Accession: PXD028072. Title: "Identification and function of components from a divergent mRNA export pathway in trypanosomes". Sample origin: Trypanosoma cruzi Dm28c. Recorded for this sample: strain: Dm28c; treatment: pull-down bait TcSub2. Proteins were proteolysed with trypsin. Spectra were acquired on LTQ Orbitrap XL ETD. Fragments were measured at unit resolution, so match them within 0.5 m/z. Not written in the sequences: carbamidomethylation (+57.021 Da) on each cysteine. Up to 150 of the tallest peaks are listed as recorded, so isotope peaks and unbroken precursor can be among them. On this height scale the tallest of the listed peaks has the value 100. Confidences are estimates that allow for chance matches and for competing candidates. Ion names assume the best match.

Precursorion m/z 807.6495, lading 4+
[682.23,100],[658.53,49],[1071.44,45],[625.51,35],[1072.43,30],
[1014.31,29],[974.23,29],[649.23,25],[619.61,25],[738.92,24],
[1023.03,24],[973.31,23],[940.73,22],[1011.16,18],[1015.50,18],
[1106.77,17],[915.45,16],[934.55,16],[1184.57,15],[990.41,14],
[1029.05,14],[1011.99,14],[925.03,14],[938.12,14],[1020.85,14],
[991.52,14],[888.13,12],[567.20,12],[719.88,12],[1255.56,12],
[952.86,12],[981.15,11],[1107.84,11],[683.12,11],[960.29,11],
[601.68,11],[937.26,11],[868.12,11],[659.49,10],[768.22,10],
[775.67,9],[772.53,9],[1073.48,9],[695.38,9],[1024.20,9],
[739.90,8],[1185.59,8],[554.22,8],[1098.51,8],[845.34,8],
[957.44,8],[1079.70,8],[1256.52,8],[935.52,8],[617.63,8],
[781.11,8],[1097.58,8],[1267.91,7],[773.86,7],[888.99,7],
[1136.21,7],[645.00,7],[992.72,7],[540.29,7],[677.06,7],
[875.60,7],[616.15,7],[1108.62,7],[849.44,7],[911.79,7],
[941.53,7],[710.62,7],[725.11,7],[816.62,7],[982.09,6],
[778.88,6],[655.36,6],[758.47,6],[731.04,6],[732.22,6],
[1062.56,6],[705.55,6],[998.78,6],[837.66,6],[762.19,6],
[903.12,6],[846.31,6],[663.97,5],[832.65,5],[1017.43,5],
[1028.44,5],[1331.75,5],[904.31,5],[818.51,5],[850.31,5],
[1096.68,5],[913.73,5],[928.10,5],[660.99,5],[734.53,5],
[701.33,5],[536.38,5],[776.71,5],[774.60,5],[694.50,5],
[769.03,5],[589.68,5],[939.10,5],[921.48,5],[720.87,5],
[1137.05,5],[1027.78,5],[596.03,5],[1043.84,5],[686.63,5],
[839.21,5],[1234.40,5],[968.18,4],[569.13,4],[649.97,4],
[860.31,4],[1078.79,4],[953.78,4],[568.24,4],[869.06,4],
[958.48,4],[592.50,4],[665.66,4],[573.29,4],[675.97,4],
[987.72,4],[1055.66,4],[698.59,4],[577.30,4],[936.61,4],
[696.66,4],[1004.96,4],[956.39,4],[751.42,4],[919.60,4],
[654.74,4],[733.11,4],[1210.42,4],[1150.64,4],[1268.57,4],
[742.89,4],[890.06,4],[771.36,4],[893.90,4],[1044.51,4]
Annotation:
  567.20 y(4)+ or b(6)+
  625.51 b(19)+++
  658.53 b(20)+++
  682.23 y(5)+
  683.12 y(5)+ iso1
  695.38 b(7)+
  957.44 y(7)+
  958.48 y(7)+ iso1
  1014.31 y(8)+
  1015.50 y(8)+ iso1
  1071.44 y(9)+
  1072.43 y(9)+ iso1
  1184.57 y(10)+
  1185.59 y(10)+ iso1
  1255.56 y(11)+
  1256.52 y(11)+ iso1
Peptide call: VPIVSAQPHM(ox)GVGMGTHSAVALGGFQDFCLK
Confidence: 70%
Close rivals: VPIVSAQPHMGVGM(ox)GTHSAVALGGFQDFCLK, 30%
Protein: RNA helicase (TCDM_04204, V5B1V6)
Location: 15-45
Precursor neutral mass: 3226.569 Da